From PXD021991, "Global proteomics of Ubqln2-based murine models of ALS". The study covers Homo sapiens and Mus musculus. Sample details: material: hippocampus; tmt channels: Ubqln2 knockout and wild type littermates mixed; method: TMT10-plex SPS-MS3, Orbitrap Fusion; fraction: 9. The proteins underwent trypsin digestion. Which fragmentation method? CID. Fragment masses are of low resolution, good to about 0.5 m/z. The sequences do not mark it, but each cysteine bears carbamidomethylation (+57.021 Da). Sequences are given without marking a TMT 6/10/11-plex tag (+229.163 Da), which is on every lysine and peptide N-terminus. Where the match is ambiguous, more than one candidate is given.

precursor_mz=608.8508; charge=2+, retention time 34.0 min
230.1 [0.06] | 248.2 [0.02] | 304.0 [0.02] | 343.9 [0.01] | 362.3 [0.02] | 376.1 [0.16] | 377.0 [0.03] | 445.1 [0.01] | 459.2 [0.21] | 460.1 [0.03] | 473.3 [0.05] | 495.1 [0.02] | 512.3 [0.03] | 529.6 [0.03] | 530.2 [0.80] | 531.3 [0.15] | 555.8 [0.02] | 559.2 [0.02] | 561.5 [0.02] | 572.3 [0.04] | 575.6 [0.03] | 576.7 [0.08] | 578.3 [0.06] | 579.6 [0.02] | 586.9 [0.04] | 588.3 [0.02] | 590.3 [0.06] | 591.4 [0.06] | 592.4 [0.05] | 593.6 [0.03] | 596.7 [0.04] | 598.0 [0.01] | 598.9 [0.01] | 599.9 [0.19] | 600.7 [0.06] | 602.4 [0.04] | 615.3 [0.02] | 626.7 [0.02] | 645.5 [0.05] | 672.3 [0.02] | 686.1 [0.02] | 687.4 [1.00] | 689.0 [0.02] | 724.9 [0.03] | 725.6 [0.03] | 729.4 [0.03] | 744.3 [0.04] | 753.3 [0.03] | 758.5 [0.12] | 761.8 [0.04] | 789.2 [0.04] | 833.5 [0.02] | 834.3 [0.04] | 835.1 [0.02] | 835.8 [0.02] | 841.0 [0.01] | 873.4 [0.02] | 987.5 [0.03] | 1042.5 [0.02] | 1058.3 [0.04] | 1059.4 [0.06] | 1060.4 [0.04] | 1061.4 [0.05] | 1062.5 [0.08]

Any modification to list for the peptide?
No, there is none to report.

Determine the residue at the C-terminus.
The residue is lysine (K).

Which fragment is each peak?
y(1) = 376.1, y(2) = 473.3, y(3) = 530.2, y(4) = 645.5, y(5) = 758.5, b(2) = 459.2, b(3) = 572.3, b(4) = 687.4, b(5) = 744.3, y(3)-H2O = 512.3, p-H2O++ = 599.9, y(1) isotope = 377.0, b(2) isotope = 460.1, y(3) isotope = 531.3

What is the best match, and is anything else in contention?
NDLDGPK
Reliability: very high
Alternative assignments: none close

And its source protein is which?
CD99 antigen-like protein 2 (Cd99l2, Q8BIF0, Mus musculus), residues 105 to 111.

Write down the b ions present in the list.
b2, b3, b4 and b5.

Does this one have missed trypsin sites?
Zero missed sites.

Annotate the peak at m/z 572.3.
Peak m/z 572.3 -> b(3): the first 3 residues (NDL), charge 1+.